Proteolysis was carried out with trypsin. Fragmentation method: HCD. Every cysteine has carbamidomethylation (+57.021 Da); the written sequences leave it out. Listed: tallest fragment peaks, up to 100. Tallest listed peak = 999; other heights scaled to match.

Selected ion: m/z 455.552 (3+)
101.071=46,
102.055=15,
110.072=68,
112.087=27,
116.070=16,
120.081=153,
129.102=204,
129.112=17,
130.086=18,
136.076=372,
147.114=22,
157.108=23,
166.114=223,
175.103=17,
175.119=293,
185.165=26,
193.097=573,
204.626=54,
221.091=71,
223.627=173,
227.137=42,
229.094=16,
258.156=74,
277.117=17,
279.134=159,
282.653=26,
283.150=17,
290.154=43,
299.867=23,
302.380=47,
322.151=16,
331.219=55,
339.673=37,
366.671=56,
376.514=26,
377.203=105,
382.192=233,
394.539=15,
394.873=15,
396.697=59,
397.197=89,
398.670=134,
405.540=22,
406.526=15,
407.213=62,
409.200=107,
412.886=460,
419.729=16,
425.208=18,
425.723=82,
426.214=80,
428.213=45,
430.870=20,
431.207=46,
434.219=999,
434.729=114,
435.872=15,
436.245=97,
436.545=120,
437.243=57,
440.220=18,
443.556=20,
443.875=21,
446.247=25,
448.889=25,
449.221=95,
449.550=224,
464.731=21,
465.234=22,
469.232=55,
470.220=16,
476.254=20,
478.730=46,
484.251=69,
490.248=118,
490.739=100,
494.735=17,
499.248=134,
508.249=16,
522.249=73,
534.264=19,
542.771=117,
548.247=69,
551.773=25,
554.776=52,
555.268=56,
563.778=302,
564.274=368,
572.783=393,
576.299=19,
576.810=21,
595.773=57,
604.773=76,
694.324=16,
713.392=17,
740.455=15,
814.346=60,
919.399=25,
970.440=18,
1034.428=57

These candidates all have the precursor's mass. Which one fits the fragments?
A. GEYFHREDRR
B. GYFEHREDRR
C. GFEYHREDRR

B, GYFEHREDRR. Counting the matched b and y ions gives 9 for A, 12 for B and 9 for C.

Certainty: 95%
Fragment ions: 102.06: imm(E) | 110.07: imm(H) | 112.09: imm(R-NH3) | 120.08: imm(F) | 129.11: imm(R) | 136.08: imm(Y) | 157.11: y1-H2O+ | 166.11: y2++ | 175.12: y1+ | 193.10: a2+ | 221.09: b2+ | 223.63: y3++ | 277.12: int(FE) | 331.22: y2+ | 382.19: y8+++ | 425.72: y6-H2O++ | 426.21: y6-NH3++ | 434.73: y6++ | 436.55: y9+++ | 446.25: y3+ | 449.55: precursor-H2O+++ | 490.25: y7-H2O++ | 490.74: y7-NH3++ | 499.25: y7++ | 563.78: y8-H2O++ | 564.27: y8-NH3++ | 572.78: y8++ | 595.77: b9++ | 919.40: b7+ | 1034.43: b8+